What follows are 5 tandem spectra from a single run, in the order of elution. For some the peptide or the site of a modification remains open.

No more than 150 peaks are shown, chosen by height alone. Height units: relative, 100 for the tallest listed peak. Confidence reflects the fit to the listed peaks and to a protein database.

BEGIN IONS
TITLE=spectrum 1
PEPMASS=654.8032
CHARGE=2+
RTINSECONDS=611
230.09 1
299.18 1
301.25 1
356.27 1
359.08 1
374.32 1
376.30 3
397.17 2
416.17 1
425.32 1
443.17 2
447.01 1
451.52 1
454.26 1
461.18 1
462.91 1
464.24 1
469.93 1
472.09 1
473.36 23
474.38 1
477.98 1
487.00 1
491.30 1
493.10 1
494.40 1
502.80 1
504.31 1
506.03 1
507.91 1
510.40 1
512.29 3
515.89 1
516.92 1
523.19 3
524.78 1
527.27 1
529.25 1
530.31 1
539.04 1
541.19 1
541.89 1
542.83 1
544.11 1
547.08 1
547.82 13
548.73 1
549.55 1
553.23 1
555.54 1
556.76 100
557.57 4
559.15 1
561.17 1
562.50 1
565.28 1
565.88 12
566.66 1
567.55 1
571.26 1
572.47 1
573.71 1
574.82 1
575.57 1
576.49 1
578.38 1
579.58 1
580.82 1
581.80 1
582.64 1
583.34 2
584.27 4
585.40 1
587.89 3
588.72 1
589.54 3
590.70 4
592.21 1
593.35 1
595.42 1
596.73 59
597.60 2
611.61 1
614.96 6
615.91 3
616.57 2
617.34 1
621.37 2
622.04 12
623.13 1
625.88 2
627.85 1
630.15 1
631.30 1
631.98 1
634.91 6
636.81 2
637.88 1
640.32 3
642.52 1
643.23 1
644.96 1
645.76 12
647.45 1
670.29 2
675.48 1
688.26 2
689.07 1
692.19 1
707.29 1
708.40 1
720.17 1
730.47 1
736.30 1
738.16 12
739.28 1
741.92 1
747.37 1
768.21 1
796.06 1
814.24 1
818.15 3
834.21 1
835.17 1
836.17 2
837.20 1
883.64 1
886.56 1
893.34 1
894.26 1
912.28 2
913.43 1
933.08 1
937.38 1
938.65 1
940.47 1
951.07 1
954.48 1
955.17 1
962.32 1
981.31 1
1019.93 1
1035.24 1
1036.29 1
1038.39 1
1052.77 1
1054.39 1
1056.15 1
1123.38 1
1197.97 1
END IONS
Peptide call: (tmt)-S(ph)GSS(ph)QPK(tmt), favoured or (tmt)-S(ph)GS(ph)SQPK(tmt), outside chance
The site of the modification is ambiguous.
Taxon: Homo sapiens
Fragment ions under the best match:
473.36  y2
645.76  parent-18(2+)
738.16  b5-98
584.27  y3-17
818.15  b5-18
376.30  y1
523.19  b3-18
583.34  y3-18
836.17  b5
670.29  y4-98
739.28  b5-98+i
837.20  b5+i
474.38  y2+i
585.40  y3-17+i

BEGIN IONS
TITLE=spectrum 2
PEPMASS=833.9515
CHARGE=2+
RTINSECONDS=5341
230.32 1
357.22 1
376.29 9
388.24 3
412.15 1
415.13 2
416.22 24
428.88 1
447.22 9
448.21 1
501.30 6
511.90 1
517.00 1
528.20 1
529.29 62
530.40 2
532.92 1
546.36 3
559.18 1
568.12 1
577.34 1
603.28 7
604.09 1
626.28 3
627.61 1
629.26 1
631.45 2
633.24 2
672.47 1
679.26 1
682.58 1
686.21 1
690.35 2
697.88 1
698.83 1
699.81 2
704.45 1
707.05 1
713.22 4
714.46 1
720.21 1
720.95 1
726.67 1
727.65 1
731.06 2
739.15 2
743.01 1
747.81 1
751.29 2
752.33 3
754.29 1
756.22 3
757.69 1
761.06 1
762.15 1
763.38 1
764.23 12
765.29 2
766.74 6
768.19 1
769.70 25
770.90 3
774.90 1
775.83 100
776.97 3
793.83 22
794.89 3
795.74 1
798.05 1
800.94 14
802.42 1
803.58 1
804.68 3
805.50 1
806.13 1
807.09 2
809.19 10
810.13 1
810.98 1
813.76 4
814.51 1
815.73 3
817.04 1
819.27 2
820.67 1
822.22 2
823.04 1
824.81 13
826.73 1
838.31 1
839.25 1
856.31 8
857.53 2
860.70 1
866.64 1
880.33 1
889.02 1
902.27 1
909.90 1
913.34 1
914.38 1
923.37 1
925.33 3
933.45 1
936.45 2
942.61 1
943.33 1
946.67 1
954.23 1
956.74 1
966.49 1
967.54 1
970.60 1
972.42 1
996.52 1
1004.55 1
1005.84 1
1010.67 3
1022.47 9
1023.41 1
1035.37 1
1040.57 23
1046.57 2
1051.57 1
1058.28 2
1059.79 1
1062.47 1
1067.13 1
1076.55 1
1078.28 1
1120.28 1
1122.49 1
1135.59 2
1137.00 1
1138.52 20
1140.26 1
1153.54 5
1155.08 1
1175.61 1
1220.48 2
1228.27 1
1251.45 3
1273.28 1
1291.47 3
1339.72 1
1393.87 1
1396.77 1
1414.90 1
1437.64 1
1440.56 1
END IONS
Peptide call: (tmt)-WLPSSPS(ph)GVAK(tmt), uncertain or (tmt)-WLPSS(ph)PSGVAK(tmt), uncertain
The site of the modification is ambiguous.
Taxon: Homo sapiens
Fragment ions under the best match:
529.29  b2
416.22  b1
1040.57  y9-98
1138.52  y9
824.81  parent-18(2+)
447.22  y2
376.29  y1
856.31  y7-98
603.28  y4
501.30  a2
1153.54  y10-98
713.22  b4
1291.47  b10
1251.45  y10
388.24  a1
752.33  y5-18
546.36  y3
1220.48  b9
1046.57  b7-18
530.40  b2+i
448.21  y2+i
604.09  y4+i

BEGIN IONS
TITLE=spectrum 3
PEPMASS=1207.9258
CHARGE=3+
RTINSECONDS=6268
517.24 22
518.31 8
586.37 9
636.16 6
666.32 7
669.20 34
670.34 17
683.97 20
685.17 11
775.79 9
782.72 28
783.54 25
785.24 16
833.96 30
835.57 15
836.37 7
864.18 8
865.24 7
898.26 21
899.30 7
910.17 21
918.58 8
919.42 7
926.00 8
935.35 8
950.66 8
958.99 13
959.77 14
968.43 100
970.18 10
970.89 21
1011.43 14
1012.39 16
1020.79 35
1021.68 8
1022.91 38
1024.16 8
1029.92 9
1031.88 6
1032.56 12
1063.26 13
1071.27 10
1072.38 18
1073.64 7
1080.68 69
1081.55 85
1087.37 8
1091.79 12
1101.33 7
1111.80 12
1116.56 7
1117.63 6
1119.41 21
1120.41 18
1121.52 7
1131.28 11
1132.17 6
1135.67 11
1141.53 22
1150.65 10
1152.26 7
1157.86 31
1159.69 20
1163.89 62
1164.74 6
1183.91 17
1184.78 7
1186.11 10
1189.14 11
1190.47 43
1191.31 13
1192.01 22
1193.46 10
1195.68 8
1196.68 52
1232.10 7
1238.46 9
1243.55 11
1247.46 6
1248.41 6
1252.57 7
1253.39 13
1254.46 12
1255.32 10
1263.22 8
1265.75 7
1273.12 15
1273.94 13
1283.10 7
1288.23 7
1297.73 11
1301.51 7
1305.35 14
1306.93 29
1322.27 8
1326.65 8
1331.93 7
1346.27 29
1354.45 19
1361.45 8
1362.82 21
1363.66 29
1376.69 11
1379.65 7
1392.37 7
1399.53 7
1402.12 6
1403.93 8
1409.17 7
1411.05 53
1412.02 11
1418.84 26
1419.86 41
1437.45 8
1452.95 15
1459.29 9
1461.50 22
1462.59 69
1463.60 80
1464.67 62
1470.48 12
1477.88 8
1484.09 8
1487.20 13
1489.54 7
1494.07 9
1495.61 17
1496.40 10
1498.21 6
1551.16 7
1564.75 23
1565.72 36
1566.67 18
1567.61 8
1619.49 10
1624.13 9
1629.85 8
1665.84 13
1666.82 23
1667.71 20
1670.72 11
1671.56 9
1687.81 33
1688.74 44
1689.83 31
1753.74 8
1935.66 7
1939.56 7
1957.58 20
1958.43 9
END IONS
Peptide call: (tmt)-FGAMGGGGPSAAGGGTPQPTATPTLNQLLTS(ph)PSSAR, probable or (tmt)-FGAMGGGGPSAAGGGTPQPTATPTLNQLLTSPSS(ph)AR, outside chance
The site of the modification is ambiguous.
Elemental formula: C148[13C]4H247N43[15N]O54PS | Monoisotopic mass: 3620.7497 Da | Taxon: Homo sapiens
Fragment ions under the best match:
968.43  y18(2+)
1080.68  y20(2+)
1462.59  b16
1688.74  b34(2+)
1190.47  b12
1687.81  b18
1564.75  y14
517.24  y5
1362.82  b28(2+)
1119.41  b11
898.26  y8
683.97  y12(2+) or y6
1159.69  y22(2+)
1120.41  b11+i
785.24  y7
1011.43  y9
1665.84  y15
1253.39  y11
1191.31  b12+i
1254.46  y11+i
1131.28  y21(2+)
1494.07  y32(2+)
864.18  b8
518.31  y5+i
1361.45  b15
1379.65  y28(2+)
899.30  y8+i
666.32  y6-18
1247.46  b13
636.16  b4
1248.41  b13+i

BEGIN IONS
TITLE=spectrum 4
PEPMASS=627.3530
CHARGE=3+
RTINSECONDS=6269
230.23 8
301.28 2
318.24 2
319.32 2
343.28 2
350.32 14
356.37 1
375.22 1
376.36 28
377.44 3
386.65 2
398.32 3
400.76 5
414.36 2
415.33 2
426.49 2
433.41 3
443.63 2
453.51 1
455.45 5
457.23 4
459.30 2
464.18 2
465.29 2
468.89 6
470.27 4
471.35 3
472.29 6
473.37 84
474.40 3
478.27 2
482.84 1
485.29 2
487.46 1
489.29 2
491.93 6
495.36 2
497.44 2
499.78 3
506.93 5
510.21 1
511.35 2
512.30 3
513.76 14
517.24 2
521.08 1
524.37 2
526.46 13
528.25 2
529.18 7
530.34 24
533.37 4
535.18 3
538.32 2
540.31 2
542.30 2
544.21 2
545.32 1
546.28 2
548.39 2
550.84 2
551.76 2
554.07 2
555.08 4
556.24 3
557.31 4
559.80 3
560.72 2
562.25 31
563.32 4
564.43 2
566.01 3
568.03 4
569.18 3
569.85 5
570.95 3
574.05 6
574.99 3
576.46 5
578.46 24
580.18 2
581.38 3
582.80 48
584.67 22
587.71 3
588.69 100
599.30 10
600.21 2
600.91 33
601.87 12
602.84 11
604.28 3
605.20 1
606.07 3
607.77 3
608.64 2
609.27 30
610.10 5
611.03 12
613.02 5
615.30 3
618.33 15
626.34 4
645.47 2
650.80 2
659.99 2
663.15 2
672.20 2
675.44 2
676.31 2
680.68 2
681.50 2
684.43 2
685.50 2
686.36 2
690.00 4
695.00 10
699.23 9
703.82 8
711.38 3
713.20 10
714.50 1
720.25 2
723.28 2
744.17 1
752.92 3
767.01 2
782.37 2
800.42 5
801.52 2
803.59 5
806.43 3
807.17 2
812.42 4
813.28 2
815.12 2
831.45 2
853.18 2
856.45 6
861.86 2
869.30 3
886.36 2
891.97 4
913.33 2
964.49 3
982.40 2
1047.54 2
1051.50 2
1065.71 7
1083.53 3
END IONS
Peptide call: (tmt)-LAVLSS(ph)SLTHWK(tmt), uncertain or (tmt)-LAVLSSS(ph)LTHWK(tmt), uncertain or (tmt)-LAVLS(ph)SSLTHWK(tmt), outside chance
The site of the modification is ambiguous.
Taxon: Homo sapiens
Fragment ions under the best match:
582.80  b9-18(2+) or b9-17(2+)
562.25  y2
376.36  y1
584.67  y7(2+)
350.32  y3(2+)
611.03  b10-98(2+)
713.20  b5
699.23  y3
703.82  b11-98(2+)
800.42  y4
563.32  y2+i
377.44  y1+i
1083.53  b9-98
485.29  a3
343.28  b1
801.52  y4+i

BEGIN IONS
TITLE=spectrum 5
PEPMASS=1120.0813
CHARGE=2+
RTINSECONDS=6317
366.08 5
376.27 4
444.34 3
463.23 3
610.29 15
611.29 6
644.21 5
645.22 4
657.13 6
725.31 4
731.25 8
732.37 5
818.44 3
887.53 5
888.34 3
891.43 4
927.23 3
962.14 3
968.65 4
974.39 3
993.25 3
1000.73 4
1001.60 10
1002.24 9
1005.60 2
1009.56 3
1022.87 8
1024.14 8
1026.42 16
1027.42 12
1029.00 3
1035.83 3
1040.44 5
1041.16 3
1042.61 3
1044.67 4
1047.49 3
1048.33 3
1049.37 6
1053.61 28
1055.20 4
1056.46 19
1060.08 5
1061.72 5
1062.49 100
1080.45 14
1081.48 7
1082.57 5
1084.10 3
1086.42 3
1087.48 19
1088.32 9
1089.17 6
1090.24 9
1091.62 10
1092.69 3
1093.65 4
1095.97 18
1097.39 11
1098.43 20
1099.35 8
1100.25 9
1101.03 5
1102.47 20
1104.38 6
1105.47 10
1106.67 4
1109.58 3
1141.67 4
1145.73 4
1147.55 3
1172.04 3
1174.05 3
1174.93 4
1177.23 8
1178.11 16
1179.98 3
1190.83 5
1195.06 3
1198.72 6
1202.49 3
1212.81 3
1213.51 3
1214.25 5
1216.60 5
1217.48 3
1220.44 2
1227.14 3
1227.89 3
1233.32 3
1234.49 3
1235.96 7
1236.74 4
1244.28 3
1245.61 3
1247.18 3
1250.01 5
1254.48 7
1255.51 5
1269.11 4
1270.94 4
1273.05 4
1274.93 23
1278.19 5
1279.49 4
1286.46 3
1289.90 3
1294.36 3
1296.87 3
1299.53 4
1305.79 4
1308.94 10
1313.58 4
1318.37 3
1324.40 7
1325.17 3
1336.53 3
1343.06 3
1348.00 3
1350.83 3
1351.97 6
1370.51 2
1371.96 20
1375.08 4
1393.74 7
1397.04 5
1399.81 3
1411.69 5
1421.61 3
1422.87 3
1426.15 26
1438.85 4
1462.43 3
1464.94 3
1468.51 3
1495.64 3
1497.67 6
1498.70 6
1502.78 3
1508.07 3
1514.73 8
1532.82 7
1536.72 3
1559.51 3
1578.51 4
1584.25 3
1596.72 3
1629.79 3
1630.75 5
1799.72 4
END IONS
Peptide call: (tmt)-ITSLSS(ph)SLDTSLDFSK(tmt), uncertain or (tmt)-ITSLSSS(ph)LDTSLDFSK(tmt), outside chance or (tmt)-ITSLS(ph)SSLDTSLDFSK(tmt), outside chance
The site of the modification is ambiguous.
Taxon: Homo sapiens
Fragment ions under the best match:
1098.43  b8
1026.42  y7
610.29  y3
1080.45  b8-18
1027.42  y7+i
1514.73  b12
1099.35  b8+i
731.25  b5
1081.48  b8-18+i
1254.48  y9
1498.70  y12-98+i
611.29  y3+i
1497.67  y12-98
1255.51  y9+i
644.21  b4
1216.60  b10-98
887.53  b7-98
376.27  y1
725.31  y4
888.34  b7-98+i
1213.51  b9
463.23  y2
1629.79  b13
444.34  b2
1217.48  b10-98+i

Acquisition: The sample under study is from Homo sapiens. The sample: strain: HEK293T; material: cells; extract: phosphopeptide enrichment (Fe-NTA); fraction: 1. The proteins had been digested by trypsin. These are CID spectra acquired on Orbitrap Fusion Lumos. Fragment masses are of low resolution, good to about 0.5 m/z.